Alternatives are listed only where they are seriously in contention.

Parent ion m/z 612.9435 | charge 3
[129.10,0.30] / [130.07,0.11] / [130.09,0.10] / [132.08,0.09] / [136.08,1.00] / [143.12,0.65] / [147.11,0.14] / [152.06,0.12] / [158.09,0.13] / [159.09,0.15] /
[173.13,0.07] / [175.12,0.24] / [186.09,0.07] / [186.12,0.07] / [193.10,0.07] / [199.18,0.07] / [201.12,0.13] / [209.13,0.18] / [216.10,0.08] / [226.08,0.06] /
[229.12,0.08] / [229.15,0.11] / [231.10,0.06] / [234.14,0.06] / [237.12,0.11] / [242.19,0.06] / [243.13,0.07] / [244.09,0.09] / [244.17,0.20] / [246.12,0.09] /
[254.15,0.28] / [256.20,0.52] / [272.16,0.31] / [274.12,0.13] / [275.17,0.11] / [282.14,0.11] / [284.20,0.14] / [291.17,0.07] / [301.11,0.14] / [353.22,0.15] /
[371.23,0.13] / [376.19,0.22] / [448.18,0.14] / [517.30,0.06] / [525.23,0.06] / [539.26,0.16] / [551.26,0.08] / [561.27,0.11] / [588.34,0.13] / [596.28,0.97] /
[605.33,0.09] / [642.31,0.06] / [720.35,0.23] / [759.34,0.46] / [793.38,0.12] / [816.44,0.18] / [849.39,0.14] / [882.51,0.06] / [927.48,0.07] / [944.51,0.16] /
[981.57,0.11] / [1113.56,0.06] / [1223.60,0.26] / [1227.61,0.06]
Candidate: [+57.0215]-LISWYDNEYGYSNR
Probability: 70%
Neutral mass: 1835.809 Da
Matched peaks:
| m/z | ion |
|---|---|
| 175.12 | y1 |
| 376.19 | y3 |
| 539.26 | y4 |
| 596.28 | y5 |
| 759.34 | y6 |
| 284.20 | b2 |
| 371.23 | b3 |
| 158.09 | y1-NH3 |
| 353.22 | b3-H2O |
| 143.12 | a1 |
| 256.20 | a2 |
| 173.13 | int IS-CO |
| 201.12 | int IS |
| 216.10 | int NE-CO |
| 226.08 | int NE-H2O |
| 244.09 | int NE |
| 246.12 | int SW-CO |
| 274.12 | int SW |
| 136.08 | Y immonium |
| 159.09 | W immonium |

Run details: Sample: Mus musculus. Sample conditions: strain: NOD; material: pancreatic islets. Digestion protease: trypsin. Instrument | timsTOF. Peaks come from MaxQuant's processed lists, in which most multiply charged fragments are given as 1+.